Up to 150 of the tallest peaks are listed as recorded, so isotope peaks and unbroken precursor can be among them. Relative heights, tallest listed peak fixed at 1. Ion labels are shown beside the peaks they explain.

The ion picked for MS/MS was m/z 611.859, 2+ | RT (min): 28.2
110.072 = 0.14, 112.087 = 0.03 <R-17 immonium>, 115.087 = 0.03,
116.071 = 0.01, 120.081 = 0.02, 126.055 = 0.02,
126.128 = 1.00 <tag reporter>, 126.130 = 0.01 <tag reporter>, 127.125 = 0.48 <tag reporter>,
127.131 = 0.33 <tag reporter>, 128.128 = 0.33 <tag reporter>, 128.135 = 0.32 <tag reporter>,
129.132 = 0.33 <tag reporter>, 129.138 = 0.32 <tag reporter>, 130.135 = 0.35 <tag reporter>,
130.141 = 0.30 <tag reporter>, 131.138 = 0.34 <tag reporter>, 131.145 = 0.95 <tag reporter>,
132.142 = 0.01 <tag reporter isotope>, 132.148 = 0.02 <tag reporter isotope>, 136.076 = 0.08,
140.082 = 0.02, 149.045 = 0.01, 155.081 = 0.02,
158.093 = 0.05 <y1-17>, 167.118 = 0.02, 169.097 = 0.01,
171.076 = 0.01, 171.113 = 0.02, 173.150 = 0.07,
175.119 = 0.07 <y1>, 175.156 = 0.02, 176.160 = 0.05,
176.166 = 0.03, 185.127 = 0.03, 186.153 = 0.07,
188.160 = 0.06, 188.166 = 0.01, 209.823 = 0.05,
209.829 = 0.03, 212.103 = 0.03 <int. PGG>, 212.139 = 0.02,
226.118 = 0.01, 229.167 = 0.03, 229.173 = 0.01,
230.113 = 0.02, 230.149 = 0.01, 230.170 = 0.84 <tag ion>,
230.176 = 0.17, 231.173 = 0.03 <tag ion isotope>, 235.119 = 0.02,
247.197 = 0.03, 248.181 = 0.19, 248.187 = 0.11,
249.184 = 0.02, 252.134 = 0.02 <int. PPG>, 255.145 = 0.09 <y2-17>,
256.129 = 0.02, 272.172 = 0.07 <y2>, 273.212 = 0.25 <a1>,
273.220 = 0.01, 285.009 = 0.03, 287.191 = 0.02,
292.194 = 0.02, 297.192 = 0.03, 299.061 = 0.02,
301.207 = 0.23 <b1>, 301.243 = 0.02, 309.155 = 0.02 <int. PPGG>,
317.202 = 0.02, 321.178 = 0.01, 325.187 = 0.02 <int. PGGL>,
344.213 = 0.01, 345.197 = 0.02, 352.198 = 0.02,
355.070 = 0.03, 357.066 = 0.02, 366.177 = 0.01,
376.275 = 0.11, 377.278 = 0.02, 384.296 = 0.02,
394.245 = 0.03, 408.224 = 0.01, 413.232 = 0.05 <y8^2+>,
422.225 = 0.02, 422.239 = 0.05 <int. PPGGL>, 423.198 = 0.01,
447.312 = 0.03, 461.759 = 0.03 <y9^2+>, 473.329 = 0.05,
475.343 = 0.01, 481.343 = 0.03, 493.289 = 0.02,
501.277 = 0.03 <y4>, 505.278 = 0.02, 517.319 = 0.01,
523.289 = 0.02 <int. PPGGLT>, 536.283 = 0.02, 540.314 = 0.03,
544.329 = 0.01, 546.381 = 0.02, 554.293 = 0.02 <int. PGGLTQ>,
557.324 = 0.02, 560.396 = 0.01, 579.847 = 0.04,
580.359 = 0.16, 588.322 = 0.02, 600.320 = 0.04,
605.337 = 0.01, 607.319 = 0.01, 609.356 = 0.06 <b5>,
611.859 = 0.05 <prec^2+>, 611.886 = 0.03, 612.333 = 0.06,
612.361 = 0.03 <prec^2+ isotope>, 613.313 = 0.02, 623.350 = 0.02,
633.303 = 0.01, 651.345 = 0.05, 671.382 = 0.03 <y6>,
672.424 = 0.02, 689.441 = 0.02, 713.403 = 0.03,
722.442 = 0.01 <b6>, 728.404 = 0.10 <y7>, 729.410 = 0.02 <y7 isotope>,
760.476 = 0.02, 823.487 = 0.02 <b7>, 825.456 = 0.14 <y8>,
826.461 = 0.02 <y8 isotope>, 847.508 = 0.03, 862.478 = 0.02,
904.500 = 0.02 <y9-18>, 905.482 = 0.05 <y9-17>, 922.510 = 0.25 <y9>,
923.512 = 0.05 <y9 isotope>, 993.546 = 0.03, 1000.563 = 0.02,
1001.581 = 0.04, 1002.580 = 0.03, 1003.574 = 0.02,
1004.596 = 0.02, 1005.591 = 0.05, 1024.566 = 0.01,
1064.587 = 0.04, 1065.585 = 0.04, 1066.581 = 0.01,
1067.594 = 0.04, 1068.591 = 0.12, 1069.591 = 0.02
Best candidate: (tmt)-APPGGLTQPR (confidence 0.99)
PTMs: a TMT 6/10/11-plex tag on the N-terminus | Formula: C51[13C]4H92N15[15N]O15 | Calculated mass: 1221.7033 Da | Intensity explained: 70% | Bond coverage: 9 of 9 | Source protein: DNA-binding protein RFX5 (RFX5, P48382) | Residues: 401-410 | Organism: Homo sapiens

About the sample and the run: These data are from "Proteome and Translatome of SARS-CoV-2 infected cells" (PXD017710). Taxonomy: Homo sapiens. Sample details: run type: fraction series; material: cells; fraction: 5. Protease: trypsin. MS/MS on Q Exactive HF, fragmentation by HCD.